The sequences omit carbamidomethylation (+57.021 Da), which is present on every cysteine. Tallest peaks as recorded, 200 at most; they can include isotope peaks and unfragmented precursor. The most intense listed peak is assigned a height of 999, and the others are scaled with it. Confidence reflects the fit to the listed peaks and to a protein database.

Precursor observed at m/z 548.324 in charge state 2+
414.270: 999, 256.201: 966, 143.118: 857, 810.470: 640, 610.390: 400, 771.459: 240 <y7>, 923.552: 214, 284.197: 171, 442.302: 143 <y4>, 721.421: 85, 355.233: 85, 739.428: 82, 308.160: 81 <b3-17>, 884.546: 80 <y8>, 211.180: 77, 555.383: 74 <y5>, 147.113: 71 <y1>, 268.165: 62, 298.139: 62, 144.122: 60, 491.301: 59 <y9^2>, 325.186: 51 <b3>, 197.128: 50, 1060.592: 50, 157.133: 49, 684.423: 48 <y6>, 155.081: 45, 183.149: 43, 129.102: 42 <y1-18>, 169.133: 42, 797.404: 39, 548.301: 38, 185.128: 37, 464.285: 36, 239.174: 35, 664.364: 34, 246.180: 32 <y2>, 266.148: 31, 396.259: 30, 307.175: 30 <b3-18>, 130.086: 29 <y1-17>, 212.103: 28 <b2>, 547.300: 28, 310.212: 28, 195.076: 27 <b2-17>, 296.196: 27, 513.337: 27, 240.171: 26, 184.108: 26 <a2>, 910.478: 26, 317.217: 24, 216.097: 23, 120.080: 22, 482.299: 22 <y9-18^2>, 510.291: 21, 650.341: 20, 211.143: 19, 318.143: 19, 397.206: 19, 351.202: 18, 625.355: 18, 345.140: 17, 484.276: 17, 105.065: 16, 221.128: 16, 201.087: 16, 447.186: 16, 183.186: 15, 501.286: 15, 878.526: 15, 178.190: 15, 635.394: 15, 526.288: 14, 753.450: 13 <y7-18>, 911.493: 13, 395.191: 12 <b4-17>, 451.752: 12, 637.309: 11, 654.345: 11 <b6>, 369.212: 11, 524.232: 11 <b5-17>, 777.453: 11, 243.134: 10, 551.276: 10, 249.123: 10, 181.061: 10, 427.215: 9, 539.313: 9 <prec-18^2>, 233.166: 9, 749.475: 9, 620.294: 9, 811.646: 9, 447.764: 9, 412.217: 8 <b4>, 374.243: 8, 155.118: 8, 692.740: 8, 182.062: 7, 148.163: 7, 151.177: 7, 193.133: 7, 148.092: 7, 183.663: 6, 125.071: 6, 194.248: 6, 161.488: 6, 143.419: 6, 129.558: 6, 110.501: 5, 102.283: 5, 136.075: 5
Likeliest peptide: NPLSELPVVK
Probability: 99%
Alternatives: nothing close
Modifications: none | Elemental formula: C50H86N12O15 | Backbone bonds with an ion: 8 of 9 | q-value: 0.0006 | Residues whose order the peaks leave open: P7-V8

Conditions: The peptides come from proteins digested with trypsin. Measurements were performed with Orbitrap Fusion Lumos as the instrument.